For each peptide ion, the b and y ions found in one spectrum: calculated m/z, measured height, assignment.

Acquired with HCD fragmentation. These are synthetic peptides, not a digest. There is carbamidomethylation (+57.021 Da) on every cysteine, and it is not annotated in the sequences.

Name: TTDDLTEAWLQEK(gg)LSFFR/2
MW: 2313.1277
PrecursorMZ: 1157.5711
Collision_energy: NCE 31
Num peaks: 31
175.119 11 y1
203.103 12 b2
318.130 5 b3
322.187 14 y2
433.157 41 b4
469.256 18 y3
546.241 19 b5
556.288 54 y4
647.288 12 b6
669.372 29 y5
734.391 4 y10++
769.909 2 y11++
776.331 13 b7
847.368 27 b8
884.954 7 y13++
911.510 37 y6
941.497 5 y14++
999.010 4 y15++
1033.447 18 b9
1040.552 56 y7
1056.523 3 y16++
1146.531 12 b10
1168.611 95 y8
1274.590 2 b11
1281.695 100 y9
1467.774 91 y10
1538.811 62 y11
1667.854 31 y12
1758.854 3 b14
1768.902 28 y13
1881.986 3 y14

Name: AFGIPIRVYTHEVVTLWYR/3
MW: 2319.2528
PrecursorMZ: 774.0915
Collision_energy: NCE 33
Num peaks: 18
175.119 15 y1
219.113 18 b2
276.134 42 b3
389.218 5 b4
524.262 2 y3
601.819 5 y9++
628.351 8 b11++
637.346 9 y4
692.872 30 b12++
738.393 20 y5
742.406 13 b13++
837.462 29 y6
936.530 27 y7
966.528 100 y15++
1017.588 2 b9
1051.581 36 y17++
1065.573 24 y8
1118.636 13 b10

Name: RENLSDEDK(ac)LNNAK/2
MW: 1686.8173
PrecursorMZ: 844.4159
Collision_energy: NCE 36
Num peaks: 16
147.113 19 y1
218.150 30 y2
332.193 30 y3
446.236 21 y4
513.278 16 b4
559.320 6 y5
565.260 7 b9++
600.310 6 b5
678.823 4 b11++
715.337 65 b6
771.363 6 b13++
959.406 100 b8
1129.512 54 b9
1242.596 29 b10
1356.639 21 b11
1470.682 7 b12

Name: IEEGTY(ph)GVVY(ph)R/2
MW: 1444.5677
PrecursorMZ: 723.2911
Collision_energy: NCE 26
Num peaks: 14
175.119 46 y1
243.134 100 b2
372.177 25 b3
418.149 52 y2
509.196 28 y7++
517.217 37 y3
537.706 27 y8++
602.228 69 y9++
666.749 9 y10++
673.307 80 y5
916.337 41 y6
1017.384 31 y7
1074.406 91 y8
1203.448 10 y9

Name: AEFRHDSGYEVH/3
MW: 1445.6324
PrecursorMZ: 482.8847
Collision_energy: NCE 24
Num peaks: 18
156.077 84 y1
201.087 30 b2
255.145 30 y2
321.161 23 b5++
378.675 50 b6++
384.188 9 y3
422.191 27 b7++
450.702 16 b8++
532.233 14 b9++
547.251 11 y4
550.249 17 y9++
596.755 100 b10++
604.273 23 y5
623.784 96 y10++
646.289 37 b11++
688.305 27 y11++
691.305 29 y6
806.332 13 y7

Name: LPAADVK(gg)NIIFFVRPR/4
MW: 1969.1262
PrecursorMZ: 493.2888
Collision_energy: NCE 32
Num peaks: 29
175.119 2 y1
211.144 6 b2
272.172 3 y2
282.181 2 b3
337.708 2 y5++
353.218 2 b4
405.229 1 b7++
411.243 17 y6++
462.251 2 b8++
467.785 73 y7++
468.614 3 y10+++
501.637 6 y11+++
524.327 39 y8++
527.341 2 y4
539.979 2 y12+++
563.658 3 y13+++
567.314 6 b6
581.348 100 y9++
587.337 7 y14+++
619.688 29 y15+++
674.410 8 y5
702.417 23 y10++
751.951 11 y11++
809.452 17 b7
821.478 7 y6
844.983 20 y13++
880.502 16 y14++
923.495 1 b8
934.562 3 y7

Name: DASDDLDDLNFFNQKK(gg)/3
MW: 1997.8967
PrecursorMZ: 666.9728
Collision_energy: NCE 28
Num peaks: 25
187.071 100 b2
261.156 44 y1
274.103 20 b3
389.130 8 b4
389.251 24 y2
389.714 8 y5++
504.157 6 b5
517.309 23 y3
576.812 8 y8++
631.352 80 y4
691.839 22 y10++
748.381 15 y11++
778.421 96 y5
805.894 27 y12++
847.295 20 b8
863.408 28 y13++
906.924 99 y14++
925.489 54 y6
960.379 14 b9
1039.532 57 y7
1074.422 9 b10
1152.616 9 y8
1221.491 8 b11
1267.643 15 y9
1382.670 12 y10

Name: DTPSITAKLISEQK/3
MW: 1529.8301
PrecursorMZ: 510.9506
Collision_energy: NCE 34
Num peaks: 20
147.113 91 y1
217.082 61 b2
275.171 22 y2
359.211 5 y6++
404.214 3 y3
423.258 5 y7++
458.777 4 y8++
491.246 40 y4
509.301 23 y9++
565.843 18 y10++
604.330 26 y5
609.359 48 y11++
657.885 100 y12++
717.414 20 y6
845.509 10 y7
916.546 10 y8
1017.594 13 y9
1040.599 2 b10
1130.678 3 y10
1217.710 2 y11

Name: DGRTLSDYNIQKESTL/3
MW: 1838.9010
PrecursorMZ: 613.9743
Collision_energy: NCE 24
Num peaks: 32
132.102 71 y1
233.150 34 y2
315.664 2 b6++
320.182 4 y3
329.157 5 b3
353.193 10 y6++
373.177 15 b7++
409.735 25 y7++
430.204 3 b4
449.224 3 y4
454.709 18 b8++
466.756 5 y8++
511.731 66 b9++
543.289 21 b5
548.288 3 y9++
568.273 36 b10++
577.319 50 y5
630.321 16 b6
632.302 4 b11++
649.317 3 y11++
696.349 2 b12++
705.378 100 y6
745.348 74 b7
760.871 24 b13++
804.387 32 b14++
818.462 36 y7
854.910 29 b15++
908.411 41 b8
932.505 13 y8
1022.454 76 b9
1135.538 13 b10
1263.596 10 b11